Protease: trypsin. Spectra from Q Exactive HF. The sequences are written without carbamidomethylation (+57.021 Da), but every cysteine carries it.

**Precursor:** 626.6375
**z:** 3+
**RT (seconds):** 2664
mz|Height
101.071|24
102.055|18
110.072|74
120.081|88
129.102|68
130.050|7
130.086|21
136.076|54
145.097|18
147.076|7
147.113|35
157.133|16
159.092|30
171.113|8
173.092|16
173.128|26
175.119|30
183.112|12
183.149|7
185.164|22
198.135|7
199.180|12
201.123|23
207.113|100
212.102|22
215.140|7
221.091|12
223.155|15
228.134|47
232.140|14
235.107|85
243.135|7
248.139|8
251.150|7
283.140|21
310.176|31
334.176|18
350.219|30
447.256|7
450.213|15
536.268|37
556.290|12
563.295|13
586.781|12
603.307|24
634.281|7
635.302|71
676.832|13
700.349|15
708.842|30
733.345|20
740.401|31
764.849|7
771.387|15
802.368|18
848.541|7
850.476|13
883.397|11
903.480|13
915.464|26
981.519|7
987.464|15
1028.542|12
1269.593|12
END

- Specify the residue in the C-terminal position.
  Arginine, i.e. R.

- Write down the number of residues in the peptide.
  Length: 17 residues.

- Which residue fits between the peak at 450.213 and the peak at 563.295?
  Delta = 113.082; match: leucine or isoleucine (L/I) (residue mass 113.084).

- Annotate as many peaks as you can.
  y1 (175.119) | y2 (232.140) | y4 (450.213) | y5 (563.295) | y6 (700.349) | y7 (771.387) | y9 (987.464) | y11 2+ (586.781) | y12 (1269.593) | y12 2+ (635.302) | y13 2+ (708.842) | b2 (235.107) | b3 (334.176) | y8-NH3 (883.397) | y12-CH4SO 2+ (603.307) | y13-CH4SO 2+ (676.832) | a2 (207.113) | internal PN (212.102) | internal HL-CO (223.155) | internal VQ (228.134) | internal HL (251.150) | internal PNA (283.140) | imm(Q) (101.071) | imm(E) (102.055) | imm(H) (110.072) | imm(F) (120.081)

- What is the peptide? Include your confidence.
  SFVQFPNASEAHLAM[Oxidation]GR
Match confidence: secure, 99%
Not ruled out: nothing close